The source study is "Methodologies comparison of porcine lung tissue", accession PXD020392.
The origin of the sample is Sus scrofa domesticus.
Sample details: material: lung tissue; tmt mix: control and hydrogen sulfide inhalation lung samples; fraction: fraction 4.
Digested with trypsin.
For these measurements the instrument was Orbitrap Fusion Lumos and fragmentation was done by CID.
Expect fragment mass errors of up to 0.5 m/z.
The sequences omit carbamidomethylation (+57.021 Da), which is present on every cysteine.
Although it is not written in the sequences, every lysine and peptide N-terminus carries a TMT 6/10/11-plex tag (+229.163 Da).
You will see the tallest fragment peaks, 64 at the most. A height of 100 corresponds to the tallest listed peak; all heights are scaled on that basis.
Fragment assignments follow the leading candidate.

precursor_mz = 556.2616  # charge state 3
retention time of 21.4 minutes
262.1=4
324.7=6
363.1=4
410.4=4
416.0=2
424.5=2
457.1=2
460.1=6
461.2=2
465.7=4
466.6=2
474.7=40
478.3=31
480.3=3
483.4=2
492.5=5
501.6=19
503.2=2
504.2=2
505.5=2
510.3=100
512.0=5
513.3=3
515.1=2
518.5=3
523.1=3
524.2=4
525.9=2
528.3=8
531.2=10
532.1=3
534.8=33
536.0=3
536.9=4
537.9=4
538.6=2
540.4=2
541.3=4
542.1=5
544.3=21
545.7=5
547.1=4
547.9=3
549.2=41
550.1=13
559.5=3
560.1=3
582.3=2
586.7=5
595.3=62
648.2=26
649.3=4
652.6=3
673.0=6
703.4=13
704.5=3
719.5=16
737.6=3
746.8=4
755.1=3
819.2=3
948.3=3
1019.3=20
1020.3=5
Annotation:
| m/z | ion |
|---|---|
| 262.1 | y2 |
| 363.1 | y3 |
| 478.3 | y4 |
| 549.2 | y5 |
| 648.2 | y6 |
| 719.5 | y7 |
| 503.2 | b3 |
| 819.2 | b6 |
| 948.3 | b7 |
| 474.7 | b7^2+ |
| 1019.3 | b8 |
| 510.3 | b8^2+ |
| 595.3 | b10^2+ |
| 703.4 | b12^2+ |
| 531.2 | y5-H2O |
| 501.6 | b8-H2O^2+ or b8-NH3^2+ |
| 550.1 | y5 13C |
| 649.3 | y6 13C |
| 1020.3 | b8 13C |
Sequences that fit:
#1 ADSSNDEAVADTSR 99%
Modifications: only the fixed ones; Formula: C62[13C]4H108N19[15N]O30; Mass error: -0.9 ppm; Bond coverage: 8 of 13; Measured neutral mass: 1665.763 Da; Stretches of unproven order: A1-S3, S4-D6, S13-R14